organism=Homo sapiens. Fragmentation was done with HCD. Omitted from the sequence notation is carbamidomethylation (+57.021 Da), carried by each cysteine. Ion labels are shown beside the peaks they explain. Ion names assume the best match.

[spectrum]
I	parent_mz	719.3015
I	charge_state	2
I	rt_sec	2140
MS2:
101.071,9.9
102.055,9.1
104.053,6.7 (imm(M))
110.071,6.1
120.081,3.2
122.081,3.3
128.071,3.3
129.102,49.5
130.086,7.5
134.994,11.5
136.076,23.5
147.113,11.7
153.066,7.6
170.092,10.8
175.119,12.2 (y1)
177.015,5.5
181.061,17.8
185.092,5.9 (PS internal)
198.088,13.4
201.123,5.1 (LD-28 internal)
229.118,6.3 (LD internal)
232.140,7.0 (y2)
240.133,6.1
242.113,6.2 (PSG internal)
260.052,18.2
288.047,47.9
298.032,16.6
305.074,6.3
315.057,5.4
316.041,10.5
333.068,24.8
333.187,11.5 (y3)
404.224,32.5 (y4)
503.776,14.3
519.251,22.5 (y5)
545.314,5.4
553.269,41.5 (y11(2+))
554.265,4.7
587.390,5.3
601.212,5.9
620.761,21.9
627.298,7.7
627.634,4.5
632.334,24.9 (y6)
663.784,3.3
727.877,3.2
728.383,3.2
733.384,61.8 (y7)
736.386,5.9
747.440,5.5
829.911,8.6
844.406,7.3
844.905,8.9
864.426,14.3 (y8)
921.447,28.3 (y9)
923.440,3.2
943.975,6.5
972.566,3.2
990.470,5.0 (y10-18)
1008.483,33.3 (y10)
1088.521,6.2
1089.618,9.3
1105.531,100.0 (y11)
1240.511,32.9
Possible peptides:
1) [+43.0058]-Q[+0.9840]CPSGMTLDATGR, probability 0.80
2) [+43.0058]-QCPSGMTLDATGR selected as M+1, probability 0.05
Source protein: Fibrillin-1 (FBN1, P35555); Location: 936-948; Protein's organism: Homo sapiens; Observed mass: 1436.588 Da